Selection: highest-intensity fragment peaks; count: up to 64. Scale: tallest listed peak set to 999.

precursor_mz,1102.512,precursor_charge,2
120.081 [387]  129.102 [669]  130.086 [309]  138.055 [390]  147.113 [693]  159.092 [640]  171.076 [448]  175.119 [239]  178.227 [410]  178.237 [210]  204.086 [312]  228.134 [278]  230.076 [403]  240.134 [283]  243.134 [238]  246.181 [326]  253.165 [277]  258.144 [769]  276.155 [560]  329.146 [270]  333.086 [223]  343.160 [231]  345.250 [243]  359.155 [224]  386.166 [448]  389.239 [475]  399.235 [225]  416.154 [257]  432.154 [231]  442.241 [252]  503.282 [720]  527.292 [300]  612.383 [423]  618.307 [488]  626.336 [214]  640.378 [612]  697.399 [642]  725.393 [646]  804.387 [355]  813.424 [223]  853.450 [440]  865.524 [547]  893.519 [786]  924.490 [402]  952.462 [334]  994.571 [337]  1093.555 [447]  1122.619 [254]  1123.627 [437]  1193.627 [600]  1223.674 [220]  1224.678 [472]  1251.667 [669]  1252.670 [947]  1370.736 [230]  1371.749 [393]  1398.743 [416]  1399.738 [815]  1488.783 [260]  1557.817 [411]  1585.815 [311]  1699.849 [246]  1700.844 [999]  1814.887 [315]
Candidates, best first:
#1 [Carbamyl]-C[Carbamidomethyl]EVM[Oxidation]HGIEDSEATLEVVVK | 0.35
#2 something unlisted | 0.65
Neutral mass: 2203.009 Da
Peaks accounted for:
mz,ion
129.102,y1-H2O
130.086,y1-NH3
147.113,y1
246.181,y2
333.086,b2
345.250,y3
432.154,b3
813.424,y15(2+)
1488.783,y14

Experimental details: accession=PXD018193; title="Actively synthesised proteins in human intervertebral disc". Sample organism: Homo sapiens. Conditions of this sample: material: annulus fibrosus; treatment: ex vivo explant culture with heavy arginine and lysine in hypoxia (1% oxygen); time: 7 days; medium: arginine- and lysine-free alpha-MEM with 10% dialysed FBS, Arg6 and Lys4. Protease: trypsin. The mass spectrometer used was Orbitrap Fusion Lumos, with HCD as the fragmentation method.